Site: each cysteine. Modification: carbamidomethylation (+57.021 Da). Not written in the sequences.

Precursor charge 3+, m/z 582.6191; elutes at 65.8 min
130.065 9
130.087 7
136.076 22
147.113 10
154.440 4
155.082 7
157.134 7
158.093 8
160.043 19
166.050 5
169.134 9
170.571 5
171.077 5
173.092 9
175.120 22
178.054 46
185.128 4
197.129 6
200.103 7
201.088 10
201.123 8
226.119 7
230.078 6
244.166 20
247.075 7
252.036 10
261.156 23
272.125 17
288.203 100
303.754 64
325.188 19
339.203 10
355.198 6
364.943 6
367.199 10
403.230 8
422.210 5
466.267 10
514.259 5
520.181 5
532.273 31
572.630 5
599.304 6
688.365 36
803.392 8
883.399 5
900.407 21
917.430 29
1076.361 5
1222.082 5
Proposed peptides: {"EAALVDMVNDGVEDLR": 0.99}
Elemental formula: C72H120N20O28S
Monoisotopic mass: 1744.8302 Da
Share of listed intensity explained: 49%
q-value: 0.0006
Protein: Glutathione S-transferase (LOC100053249, F6VSN2)
Species: Equus caballus
Order not shown by the fragments: E1-A2, L4-D6, M7-V8, G11-V12
Fragment matches:
130.065 9 n/a
130.087 7 n/a
136.076 22 n/a
147.113 10 n/a
154.440 4 n/a
155.082 7 n/a
157.134 7 AL-28 internal
158.093 8 y1-17
160.043 19 n/a
166.050 5 n/a
169.134 9 n/a
170.571 5 n/a
171.077 5 n/a
173.092 9 a2
175.120 22 y1
178.054 46 n/a
185.128 4 AL internal
197.129 6 n/a
200.103 7 n/a
201.088 10 b2
201.123 8 n/a
226.119 7 n/a
230.078 6 ND internal
244.166 20 n/a
247.075 7 DM internal
252.036 10 n/a
261.156 23 n/a
272.125 17 b3
288.203 100 y2
303.754 64 n/a
325.188 19 n/a
339.203 10 n/a
355.198 6 n/a
364.943 6 n/a
367.199 10 b4-18
403.230 8 y3
422.210 5 n/a
466.267 10 b5-18
514.259 5 y4-18
520.181 5 n/a
532.273 31 y4
572.630 5 n/a
599.304 6 b6
688.365 36 y6
803.392 8 y7
883.399 5 n/a
900.407 21 y8-17
917.430 29 y8
1076.361 5 n/a
1222.082 5 n/a

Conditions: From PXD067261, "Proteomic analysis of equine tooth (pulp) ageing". The biological material was derived from Equus caballus. Sample details: material: dental pulp of cheek tooth; extract: guanidine hydrochloride extract. Proteins were proteolysed with trypsin. Spectra from Q Exactive HF.